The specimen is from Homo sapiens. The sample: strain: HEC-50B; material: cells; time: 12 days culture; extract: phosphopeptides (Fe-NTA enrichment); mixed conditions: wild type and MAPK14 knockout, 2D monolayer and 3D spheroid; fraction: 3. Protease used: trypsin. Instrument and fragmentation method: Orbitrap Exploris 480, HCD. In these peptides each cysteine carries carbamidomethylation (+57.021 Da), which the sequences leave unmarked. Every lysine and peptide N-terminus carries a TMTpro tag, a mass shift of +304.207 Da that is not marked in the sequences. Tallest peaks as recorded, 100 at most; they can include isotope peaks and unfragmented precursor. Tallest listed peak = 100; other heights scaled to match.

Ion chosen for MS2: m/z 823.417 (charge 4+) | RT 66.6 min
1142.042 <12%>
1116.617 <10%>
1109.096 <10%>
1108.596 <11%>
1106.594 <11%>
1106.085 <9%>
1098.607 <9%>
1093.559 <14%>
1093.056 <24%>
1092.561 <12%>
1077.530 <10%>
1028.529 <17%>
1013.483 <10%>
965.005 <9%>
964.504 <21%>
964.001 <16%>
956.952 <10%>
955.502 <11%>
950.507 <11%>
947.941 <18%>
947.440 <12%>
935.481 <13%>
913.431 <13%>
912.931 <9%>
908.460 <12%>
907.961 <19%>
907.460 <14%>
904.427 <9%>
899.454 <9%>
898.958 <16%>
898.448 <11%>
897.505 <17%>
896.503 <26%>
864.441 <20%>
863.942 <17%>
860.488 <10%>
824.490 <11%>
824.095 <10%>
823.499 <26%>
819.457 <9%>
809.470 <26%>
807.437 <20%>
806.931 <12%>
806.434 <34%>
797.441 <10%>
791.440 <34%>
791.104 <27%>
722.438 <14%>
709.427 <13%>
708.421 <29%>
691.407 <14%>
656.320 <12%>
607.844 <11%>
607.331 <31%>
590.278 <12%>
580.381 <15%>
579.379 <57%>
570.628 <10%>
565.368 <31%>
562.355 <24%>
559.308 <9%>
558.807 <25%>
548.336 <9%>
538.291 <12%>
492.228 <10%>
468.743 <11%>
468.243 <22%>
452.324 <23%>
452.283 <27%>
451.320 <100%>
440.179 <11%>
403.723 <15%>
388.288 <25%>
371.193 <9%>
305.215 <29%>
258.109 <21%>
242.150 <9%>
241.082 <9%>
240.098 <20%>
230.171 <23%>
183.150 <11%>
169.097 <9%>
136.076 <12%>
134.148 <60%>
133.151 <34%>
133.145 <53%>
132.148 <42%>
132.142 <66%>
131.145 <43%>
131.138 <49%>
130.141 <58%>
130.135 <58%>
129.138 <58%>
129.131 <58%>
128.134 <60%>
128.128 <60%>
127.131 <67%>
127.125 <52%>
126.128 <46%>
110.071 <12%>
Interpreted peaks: tag reporter 126.128, tag reporter 127.125, tag reporter 127.131, tag reporter 128.128, tag reporter 128.134, tag reporter 129.131, tag reporter 129.138, tag reporter 130.135, tag reporter 130.141, tag reporter 131.138, tag reporter 131.145, tag reporter 132.142, tag reporter 132.148, tag reporter 133.145, tag reporter 133.151, tag reporter 134.148, tag ion 305.215, internal LQE 371.193, y1 451.320, b1 452.283, y1 iso1 452.324, y2-NH3 562.355, b2 565.368, y2 579.379, y2 iso1 580.381, b4-H3PO4 691.407, y3 708.421, y3 iso1 709.427, b5-H3PO4 806.434, b5-H3PO4 iso1 807.437, y4 809.470, b10-H3PO4^2+ 863.942, b10-H3PO4^2+ iso1 864.441, y5 896.503, y5 iso1 897.505, b11-H3PO4^2+ 907.460, b11-H3PO4^2+ iso1 907.961, b11-H3PO4^2+ iso2 908.460, b10^2+ 912.931, b10^2+ iso1 913.431, b6-H3PO4 935.481, b11-H2O^2+ 947.440, b11-NH3^2+ 947.941, b12-H3PO4^2+ 964.001, b12-H3PO4^2+ iso1 964.504, b12-H3PO4^2+ iso2 965.005, b14-H3PO4^2+ 1092.561, b14-H3PO4^2+ iso1 1093.056, b14-H3PO4^2+ iso2 1093.559
Candidates, best first:
#1 FLGS(+79.97)DEEDKDSLQELSTEQK (prob. 0.99)
Mods: phosphorylation on S4; Chemical formula: C120[13C]21H228N27[15N]6O53P; Explained intensity: 70%; Backbone bonds with an ion: 8 of 19; From protein: Nuclear pore complex protein Nup88 (NUP88, Q99567); Protein positions: 427-446; Measured neutral mass: 3289.639 Da